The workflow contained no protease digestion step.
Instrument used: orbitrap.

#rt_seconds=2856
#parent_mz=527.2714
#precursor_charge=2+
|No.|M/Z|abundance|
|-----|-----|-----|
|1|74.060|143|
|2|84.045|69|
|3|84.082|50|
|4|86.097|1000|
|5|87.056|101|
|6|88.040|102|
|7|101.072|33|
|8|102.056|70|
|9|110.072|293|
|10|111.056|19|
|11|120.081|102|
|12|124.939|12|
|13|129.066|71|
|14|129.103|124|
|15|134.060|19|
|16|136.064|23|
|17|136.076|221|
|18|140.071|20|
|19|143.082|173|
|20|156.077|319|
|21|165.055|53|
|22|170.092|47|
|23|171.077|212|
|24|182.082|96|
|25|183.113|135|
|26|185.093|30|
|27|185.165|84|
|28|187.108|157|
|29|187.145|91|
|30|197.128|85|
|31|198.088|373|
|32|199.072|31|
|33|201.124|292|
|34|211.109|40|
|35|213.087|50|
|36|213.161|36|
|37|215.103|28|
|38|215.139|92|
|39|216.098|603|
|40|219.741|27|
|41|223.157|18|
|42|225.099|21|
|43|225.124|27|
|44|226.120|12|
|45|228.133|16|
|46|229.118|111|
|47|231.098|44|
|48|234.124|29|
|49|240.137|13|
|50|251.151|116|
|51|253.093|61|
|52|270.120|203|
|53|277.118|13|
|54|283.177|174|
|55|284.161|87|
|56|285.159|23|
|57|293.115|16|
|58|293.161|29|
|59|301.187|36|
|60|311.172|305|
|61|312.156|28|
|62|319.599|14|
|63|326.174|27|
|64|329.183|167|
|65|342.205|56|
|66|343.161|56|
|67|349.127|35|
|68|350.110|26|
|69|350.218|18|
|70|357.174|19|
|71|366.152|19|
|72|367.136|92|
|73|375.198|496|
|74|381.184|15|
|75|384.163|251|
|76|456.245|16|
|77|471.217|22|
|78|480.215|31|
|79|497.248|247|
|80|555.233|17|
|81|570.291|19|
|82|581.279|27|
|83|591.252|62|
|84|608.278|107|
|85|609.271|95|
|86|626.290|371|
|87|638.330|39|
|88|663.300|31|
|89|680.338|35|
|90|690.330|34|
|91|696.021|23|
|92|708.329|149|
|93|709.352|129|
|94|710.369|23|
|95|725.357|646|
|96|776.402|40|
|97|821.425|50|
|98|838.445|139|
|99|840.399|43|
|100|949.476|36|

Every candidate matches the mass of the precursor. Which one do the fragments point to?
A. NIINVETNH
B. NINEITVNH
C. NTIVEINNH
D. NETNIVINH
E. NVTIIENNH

Select C (NTIVEINNH). Matched b and y ions: 3 for A, 4 for B, 9 for C, 2 for D and 4 for E.

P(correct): 0.99
Identified fragments: 74.060: immonium T, 84.045: immonium E-H2O, 86.097: immonium L/I, 87.056: a1, 102.056: immonium E, 110.072: immonium H, 156.077: y1, 185.165: internal IV-CO, 187.145: internal TI-CO, 197.128: internal TI-H2O, 198.088: b2-H2O, 199.072: b2-NH3, 201.124: internal VE-CO, 211.109: internal VE-H2O, 213.161: internal IV, 215.139: internal TI, 216.098: b2, 228.133: internal IN, 229.118: internal VE, 253.093: y2-NH3, 270.120: y2, 301.187: a3, 311.172: b3-H2O, 312.156: b3-NH3, 329.183: b3, 342.205: internal IVE, 366.152: y3-H2O, 367.136: y3-NH3, 384.163: y3, 456.245: internal VEIN, 471.217: internal EINN, 480.215: y4-NH3, 497.248: y4, 608.278: y5-H2O, 626.290: y5, 708.329: y6-NH3, 725.357: y6, 821.425: y7-NH3, 838.445: y7